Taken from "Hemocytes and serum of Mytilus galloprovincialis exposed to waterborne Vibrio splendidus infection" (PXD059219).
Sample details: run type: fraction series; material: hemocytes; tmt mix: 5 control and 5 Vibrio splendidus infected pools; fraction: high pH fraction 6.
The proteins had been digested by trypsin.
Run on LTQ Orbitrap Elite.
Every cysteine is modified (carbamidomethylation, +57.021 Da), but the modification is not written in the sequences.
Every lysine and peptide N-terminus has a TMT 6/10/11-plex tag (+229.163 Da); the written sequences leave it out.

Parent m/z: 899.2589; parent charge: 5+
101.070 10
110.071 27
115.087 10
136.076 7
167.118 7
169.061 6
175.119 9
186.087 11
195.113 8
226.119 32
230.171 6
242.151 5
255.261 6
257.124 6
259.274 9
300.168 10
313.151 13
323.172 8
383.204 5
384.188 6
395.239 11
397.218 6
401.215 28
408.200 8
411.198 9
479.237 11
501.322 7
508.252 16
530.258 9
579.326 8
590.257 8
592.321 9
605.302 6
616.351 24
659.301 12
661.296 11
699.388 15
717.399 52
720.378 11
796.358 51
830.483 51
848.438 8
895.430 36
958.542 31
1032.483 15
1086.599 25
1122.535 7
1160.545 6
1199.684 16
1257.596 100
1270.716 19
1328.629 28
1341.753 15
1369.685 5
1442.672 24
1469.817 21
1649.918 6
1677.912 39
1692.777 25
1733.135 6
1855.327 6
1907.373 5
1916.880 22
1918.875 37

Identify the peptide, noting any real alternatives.
SALDTLQQLAAQHAPPPPPQGQVPQSYNAPQHVHEEPER (0.99)

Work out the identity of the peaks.
y1 175.119 | y3 401.215 | y4 530.258 | y5 659.301 | y6 796.358 | y7 895.430 | y8 1032.483 | y9 1160.545 | y10 1257.596 | y11 1328.629 | y12 1442.672 | y14 1692.777 | b3 501.322 | b4 616.351 | b5 717.399 | b6 830.483 | b7 958.542 | b8 1086.599 | b9 1199.684 | b10 1270.716 | b11 1341.753 | b12 1469.817 | b14 1677.912 | y3-H2O 383.204 | y3-NH3 384.188 | b5-H2O 699.388 | a14 1649.918 | int PP-CO 167.118 | int QG 186.087 | int PP 195.113 | int PQ 226.119 | int LQ 242.151 | int QQ 257.124 | int PQS 313.151 | int PPQ 323.172 | int AAQH 408.200 | int PQGQ 411.198 | int PPQGQ 508.252 | int PQSYN 590.257 | int PPPQGQ 605.302 | int PQSYNA 661.296 | imm(Q) 101.070 | imm(H) 110.071 | imm(Y) 136.076 | intact tag 230.171

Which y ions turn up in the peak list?
y1, y3, y4, y5, y6, y7, y8, y9, y10, y11, y12 and y14.

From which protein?
Enabled (MGAL_10B029525, A0A8B6FUH7), residues 113 to 151.

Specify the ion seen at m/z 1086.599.
That peak, m/z 1086.599, is b8: the first 8 residues (SALDTLQQ), charge 1+.

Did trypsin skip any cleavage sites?
No missed cleavages.